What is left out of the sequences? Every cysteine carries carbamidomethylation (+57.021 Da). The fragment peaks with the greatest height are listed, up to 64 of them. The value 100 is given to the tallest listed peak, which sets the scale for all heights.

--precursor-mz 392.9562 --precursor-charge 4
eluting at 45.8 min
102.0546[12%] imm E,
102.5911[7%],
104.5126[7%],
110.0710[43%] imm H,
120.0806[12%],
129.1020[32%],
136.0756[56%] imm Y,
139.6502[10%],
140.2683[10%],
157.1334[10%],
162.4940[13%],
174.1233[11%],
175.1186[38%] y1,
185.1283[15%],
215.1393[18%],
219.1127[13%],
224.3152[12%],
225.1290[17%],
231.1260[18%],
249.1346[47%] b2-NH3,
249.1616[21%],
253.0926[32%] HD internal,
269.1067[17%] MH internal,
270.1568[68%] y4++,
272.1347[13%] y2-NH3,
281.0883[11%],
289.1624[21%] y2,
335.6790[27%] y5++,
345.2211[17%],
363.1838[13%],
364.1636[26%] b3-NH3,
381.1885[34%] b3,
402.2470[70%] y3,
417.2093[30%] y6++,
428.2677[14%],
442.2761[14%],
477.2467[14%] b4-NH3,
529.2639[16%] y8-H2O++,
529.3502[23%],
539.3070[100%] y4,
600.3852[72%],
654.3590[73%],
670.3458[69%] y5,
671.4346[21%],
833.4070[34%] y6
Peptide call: KHDIELYMHLNR
Certainty: firm, 99%
PTMs: none
Monoisotopic mass: 1567.7929 Da
Mass error: +1.8 ppm
Matched intensity: 61%
Bond coverage: 7 of 11
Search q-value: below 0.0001
Protein match: TBC1 domain family member 5 (TBC1D5, Q92609)
Protein positions: 311-322

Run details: Taxonomy: Homo sapiens. Conditions of this sample: strain: HCCLM3; material: cells; treatment: ionizing irradiation; extract: CRTC2 pull-down, tryptic digest. The proteins underwent trypsin digestion. Note that the data were acquired on Orbitrap Eclipse with HCD fragmentation.